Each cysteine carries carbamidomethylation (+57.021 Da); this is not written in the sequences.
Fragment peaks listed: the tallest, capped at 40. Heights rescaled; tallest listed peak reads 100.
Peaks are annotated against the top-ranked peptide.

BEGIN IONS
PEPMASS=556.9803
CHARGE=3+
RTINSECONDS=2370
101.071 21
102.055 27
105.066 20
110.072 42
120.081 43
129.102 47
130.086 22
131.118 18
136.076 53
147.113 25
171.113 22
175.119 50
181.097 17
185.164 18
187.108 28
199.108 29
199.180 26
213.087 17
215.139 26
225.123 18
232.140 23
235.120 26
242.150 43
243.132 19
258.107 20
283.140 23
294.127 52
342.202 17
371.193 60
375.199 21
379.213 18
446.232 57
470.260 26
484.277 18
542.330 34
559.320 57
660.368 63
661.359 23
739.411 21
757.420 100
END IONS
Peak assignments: imm(Q) 101.07, imm(E) 102.06, TP-CO internal 171.11, y(1) 175.12, TP-H2O internal 181.10, TP internal 199.11, TL internal 215.14, b(2)-NH3 225.12, b(2) 242.15, EI internal 243.13, QE internal 258.11, EIV internal 342.20, b(3) 371.19, y(3) 375.20, y(7)^2 379.21, y(4) 446.23, QEIV internal 470.26, b(4) 484.28, y(5) 559.32, y(6) 660.37, y(7)-H2O 739.41, y(7) 757.42
Hits:
* IQEIVVETPTLAAER 0.90
Mass error: +5.8 ppm
Backbone bonds with an ion: 9 of 14
Protein's organism: Homo sapiens
Order not shown by the fragments: I1-Q2, V5-T8, A13-E14

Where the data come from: Species of origin: Homo sapiens. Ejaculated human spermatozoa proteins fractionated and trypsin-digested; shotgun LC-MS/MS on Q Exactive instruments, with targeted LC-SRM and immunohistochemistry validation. Recorded for this sample: material: ejaculated spermatozoa. Enzyme used for proteolysis: trypsin. Fragment ions were generated by HCD.